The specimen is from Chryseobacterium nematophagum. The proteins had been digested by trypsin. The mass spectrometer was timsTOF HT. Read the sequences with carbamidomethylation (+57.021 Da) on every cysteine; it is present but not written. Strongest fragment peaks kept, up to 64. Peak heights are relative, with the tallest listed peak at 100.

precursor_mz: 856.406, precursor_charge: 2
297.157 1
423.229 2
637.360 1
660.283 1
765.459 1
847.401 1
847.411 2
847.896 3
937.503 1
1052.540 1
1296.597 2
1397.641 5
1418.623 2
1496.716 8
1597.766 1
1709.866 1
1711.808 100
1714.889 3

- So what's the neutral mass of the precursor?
  Using (m/z − 1.00728) × 2, the mass is 1710.797 Da.

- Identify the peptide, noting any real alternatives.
  NTVTDEDGN[Deamidated]KTIEFK - highly likely

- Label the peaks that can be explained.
  y3 +EFK	423.229
y5 +TI	637.360
y6 +K	765.459
y8 +GN[Deamidated]	937.503
y9 +D	1052.540
y11 +DE	1296.597
y12 +T	1397.641
y13 +V	1496.716
y14 +T	1597.766
b6	660.283
b13	1418.623
b3-18	297.157
p-18^2	847.401
p-17^2	847.896
p	1711.808

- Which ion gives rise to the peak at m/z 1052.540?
  Ion: y9. m/z: 1052.540. Corresponds to the last 9 residues (DGNKTIEFK), charge 1+.

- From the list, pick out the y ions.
  y3, y5, y6, y8, y9, y11, y12, y13 and y14.